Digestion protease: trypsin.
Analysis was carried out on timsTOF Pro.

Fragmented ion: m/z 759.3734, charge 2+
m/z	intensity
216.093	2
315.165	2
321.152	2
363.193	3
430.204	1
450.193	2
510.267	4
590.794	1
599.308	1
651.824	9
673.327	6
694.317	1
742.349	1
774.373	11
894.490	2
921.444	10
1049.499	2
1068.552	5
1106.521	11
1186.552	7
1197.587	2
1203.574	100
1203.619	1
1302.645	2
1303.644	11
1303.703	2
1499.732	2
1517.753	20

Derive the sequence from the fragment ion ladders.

A precursor at m/z 759.3734 with charge 2+ means a neutral mass of 1516.732 Da.

Stepping through the y ions from the C-terminus, beginning from water plus a proton (19.018):
y ion 363.193: +344.175 = a stretch that the mass alone does not identify
y ion 510.267: +147.074 = F
y ion 673.327: +163.060 = Y
y ion 774.373: +101.046 = T
y ion 921.444: +147.071 = F
y ion 1049.499: +128.055 = Q
y ion 1106.521: +57.022 = G
y ion 1203.574: +97.053 = P
y ion 1302.645: +99.071 = V
Whole peptide (MH+) minus the last y ion: 215.09 = a gap that could be N + T, or Q + S

That gives (215.09 Da)VPGQFTYF(344.175 Da); these steps do not settle the rest.

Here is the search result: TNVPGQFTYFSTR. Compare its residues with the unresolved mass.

The gap of 215.09 is TN, calculated 215.091.
The gap of 344.175 is STR, calculated 344.181.
The whole peptide comes to 1516.731 Da, against 1516.732 measured.

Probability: 99%
Assignments:
363.19  y3
510.27  y4
673.33  y5
774.37  y6
921.44  y7
1049.50  y8
1106.52  y9
1203.57  y10
1302.65  y11
651.82  y11 2+
315.17  b3
1186.55  y10-NH3
430.20  int(PGQF)
694.32  int(PGQFTY)